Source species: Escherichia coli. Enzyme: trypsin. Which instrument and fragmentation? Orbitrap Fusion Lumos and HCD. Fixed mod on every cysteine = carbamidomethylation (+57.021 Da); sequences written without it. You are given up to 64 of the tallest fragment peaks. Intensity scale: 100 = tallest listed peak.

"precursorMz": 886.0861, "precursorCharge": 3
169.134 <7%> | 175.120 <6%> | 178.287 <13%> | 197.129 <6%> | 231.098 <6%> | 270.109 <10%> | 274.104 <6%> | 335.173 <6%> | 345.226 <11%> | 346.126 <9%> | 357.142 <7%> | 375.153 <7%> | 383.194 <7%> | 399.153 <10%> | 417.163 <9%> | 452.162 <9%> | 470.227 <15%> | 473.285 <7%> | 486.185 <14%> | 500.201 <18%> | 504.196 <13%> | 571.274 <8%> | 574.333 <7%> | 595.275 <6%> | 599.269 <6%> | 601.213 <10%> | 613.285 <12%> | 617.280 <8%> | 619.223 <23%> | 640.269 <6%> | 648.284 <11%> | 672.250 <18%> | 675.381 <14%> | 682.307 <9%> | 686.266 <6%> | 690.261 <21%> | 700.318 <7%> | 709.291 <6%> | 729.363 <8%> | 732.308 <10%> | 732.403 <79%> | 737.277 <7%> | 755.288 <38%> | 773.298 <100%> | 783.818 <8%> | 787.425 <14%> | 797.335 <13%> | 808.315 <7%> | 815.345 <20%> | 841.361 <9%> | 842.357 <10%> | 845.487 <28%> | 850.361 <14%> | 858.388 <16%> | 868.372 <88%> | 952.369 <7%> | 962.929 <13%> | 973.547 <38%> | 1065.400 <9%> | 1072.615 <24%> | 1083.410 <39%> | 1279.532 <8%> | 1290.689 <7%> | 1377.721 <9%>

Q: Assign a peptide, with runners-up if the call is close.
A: {"QYCPVCGSMPVSSMVQIGTTQGLR": "near certain"}

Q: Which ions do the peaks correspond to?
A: 175.12 = y1, 345.23 = y3, 473.29 = y4, 574.33 = y5, 675.38 = y6, 732.40 = y7, 845.49 = y8, 973.55 = y9, 1072.62 = y10, 1290.69 = y12, 1377.72 = y13, 787.43 = y15^2, 452.16 = b3, 648.28 = b5, 808.32 = b6, 952.37 = b8, 1083.41 = b9, 1279.53 = b11, 1065.40 = b9-H2O

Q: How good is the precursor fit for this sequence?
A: The theoretical value, m/z 886.0832, yields a relative error of +3.3 ppm.

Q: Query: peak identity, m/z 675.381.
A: Assignment for m/z 675.381: y6, i.e. the last 6 residues (TTQGLR), charge 1+.